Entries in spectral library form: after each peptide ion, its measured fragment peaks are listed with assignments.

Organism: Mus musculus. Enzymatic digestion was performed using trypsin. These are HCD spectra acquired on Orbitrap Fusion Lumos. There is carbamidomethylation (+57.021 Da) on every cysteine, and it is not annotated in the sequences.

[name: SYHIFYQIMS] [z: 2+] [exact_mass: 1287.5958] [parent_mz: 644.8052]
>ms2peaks
1. [120.081:48] (immonium F)
2. [129.102:63]
3. [130.064:12]
4. [130.086:13]
5. [133.043:16]
6. [136.075:83] (immonium Y)
7. [143.117:9]
8. [147.112:20]
9. [159.092:15]
10. [169.097:9]
11. [175.118:17]
12. [185.164:9]
13. [186.124:9]
14. [201.123:9]
15. [212.103:9]
16. [213.158:8]
17. [214.118:8]
18. [214.155:9] (QI-CO internal)
19. [217.136:12] (IM-CO internal)
20. [219.079:9] (y2-H2O)
21. [231.121:11]
22. [235.144:21]
23. [237.090:40] (y2)
24. [242.150:9] (QI internal)
25. [245.131:12] (IM internal)
26. [278.152:9]
27. [284.137:10]
28. [292.128:11] (YQ internal)
29. [388.162:50] (b3)
30. [392.194:10]
31. [414.707:14]
32. [470.225:18] (b7(2+))
33. [501.244:48] (b4)
34. [513.280:10]
35. [561.281:19] (YHIF internal)
36. [579.333:13]
37. [580.338:54]
38. [603.324:22]
39. [627.303:9]
40. [647.841:8]
41. [648.313:45] (b5)
42. [654.832:10]
43. [676.331:15]
44. [687.350:9]
45. [689.342:25]
46. [705.337:10]
47. [734.858:9]
48. [735.364:11]
49. [744.375:9]
50. [777.394:12]
51. [780.391:13]
52. [782.399:10]
53. [783.385:9] (a6)
54. [785.388:12]
55. [793.388:10]
56. [811.377:39] (b6)
57. [828.406:17]
58. [911.435:12] (a7)
59. [914.495:10]
60. [922.452:9]
61. [939.434:100] (b7)
62. [943.452:14]
63. [1025.529:16]
64. [1052.515:35] (b8)
$$$$
Certainty: 99%

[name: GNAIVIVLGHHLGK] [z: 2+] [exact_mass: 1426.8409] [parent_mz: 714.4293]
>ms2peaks
1. [129.102:6] (y1-H2O)
2. [136.075:5]
3. [155.045:4] (b2-NH3)
4. [172.072:37] (b2)
5. [185.127:4] (AI internal)
6. [185.164:8] (IV-CO internal)
7. [198.087:6]
8. [204.134:10] (y2)
9. [213.159:9] (IV internal)
10. [215.114:4] (a3)
11. [243.084:8]
12. [243.108:100] (b3)
13. [243.130:6]
14. [251.150:7] (HL internal)
15. [275.124:4] (HH internal)
16. [284.197:4] (AIV internal)
17. [310.186:6]
18. [311.171:16]
19. [314.136:5]
20. [314.183:3]
21. [317.219:9] (y3)
22. [328.198:18] (a4)
23. [332.147:4] (GHH internal)
24. [339.166:9] (b4-NH3)
25. [342.176:13]
26. [356.193:34] (b4)
27. [410.241:9]
28. [427.265:10] (a5)
29. [438.236:13] (b5-NH3)
30. [445.232:9] (LGHH internal)
31. [454.276:20] (y4)
32. [455.265:25] (b5)
33. [487.300:4] (y9(2+))
34. [523.321:5]
35. [536.833:4] (y10(2+))
36. [537.326:4]
37. [544.299:5]
38. [551.320:6] (b6-NH3)
39. [558.316:6]
40. [568.342:8] (b6)
41. [591.333:10] (y5)
42. [593.874:3]
43. [613.321:4]
44. [619.392:5]
45. [629.387:6]
46. [648.354:33] (y6)
47. [650.376:7] (b7-NH3)
48. [657.379:13]
49. [667.412:3] (b7)
50. [728.449:3]
51. [743.438:4]
52. [756.453:7]
53. [761.441:34] (y7)
54. [770.463:8]
55. [779.917:3]
56. [842.507:5]
57. [860.504:38] (y8)
58. [869.534:7]
59. [955.576:6]
60. [973.587:55] (y9)
61. [1054.642:5]
62. [1072.655:49] (y10)
63. [1185.736:5] (y11)
64. [1186.749:5] (y11 M+1)
$$$$
Certainty: 98%